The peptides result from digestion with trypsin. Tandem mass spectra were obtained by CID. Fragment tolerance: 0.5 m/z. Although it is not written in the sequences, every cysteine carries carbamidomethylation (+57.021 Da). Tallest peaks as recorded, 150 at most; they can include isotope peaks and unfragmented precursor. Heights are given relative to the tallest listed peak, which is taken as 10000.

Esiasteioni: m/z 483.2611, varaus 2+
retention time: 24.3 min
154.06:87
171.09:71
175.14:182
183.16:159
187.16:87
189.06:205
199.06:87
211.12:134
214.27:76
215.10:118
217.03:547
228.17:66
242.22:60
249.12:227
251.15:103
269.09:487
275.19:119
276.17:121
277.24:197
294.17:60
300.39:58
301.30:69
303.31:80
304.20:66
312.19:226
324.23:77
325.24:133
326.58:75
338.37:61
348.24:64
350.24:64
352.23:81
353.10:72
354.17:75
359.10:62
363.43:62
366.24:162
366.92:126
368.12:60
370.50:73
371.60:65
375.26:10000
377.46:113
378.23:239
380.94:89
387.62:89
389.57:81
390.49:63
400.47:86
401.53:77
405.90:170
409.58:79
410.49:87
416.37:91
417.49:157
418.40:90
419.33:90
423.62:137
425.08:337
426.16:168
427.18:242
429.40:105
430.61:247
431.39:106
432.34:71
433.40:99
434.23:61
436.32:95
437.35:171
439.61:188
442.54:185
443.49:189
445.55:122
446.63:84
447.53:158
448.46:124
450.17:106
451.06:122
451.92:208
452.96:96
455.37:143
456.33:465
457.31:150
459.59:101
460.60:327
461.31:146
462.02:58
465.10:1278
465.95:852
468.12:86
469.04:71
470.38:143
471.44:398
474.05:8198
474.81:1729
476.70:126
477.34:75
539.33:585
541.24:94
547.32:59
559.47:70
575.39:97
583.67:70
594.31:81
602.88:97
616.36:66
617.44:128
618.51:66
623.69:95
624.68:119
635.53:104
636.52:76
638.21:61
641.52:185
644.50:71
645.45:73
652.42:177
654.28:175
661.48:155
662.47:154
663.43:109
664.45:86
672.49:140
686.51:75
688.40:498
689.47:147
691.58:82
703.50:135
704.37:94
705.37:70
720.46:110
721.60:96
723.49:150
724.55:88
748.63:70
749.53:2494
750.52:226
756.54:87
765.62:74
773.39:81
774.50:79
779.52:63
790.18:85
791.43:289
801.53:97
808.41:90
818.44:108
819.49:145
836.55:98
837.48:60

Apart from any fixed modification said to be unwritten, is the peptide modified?
No reportable modification.

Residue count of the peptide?
Peptide length = 8 residues.

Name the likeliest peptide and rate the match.
SEPLNLHR (very strong)

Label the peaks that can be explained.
{"189.06": "a2", "217.03": "b2", "312.19": "y2", "375.26": "y6 2+", "425.08": "y3", "427.18": "b4", "474.05": "parent-H2O 2+", "539.33": "y4", "749.53": "y6", "750.52": "y6 isotope", "791.43": "b7"}

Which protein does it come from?
N-acetylmuramic acid 6-phosphate etherase (murQ, Q45582), residues 2 to 9.

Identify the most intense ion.
m/z 375.26 corresponds to y6 2+, i.e. the last 6 residues (PLNLHR), charge 2+.

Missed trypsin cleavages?
Zero missed sites.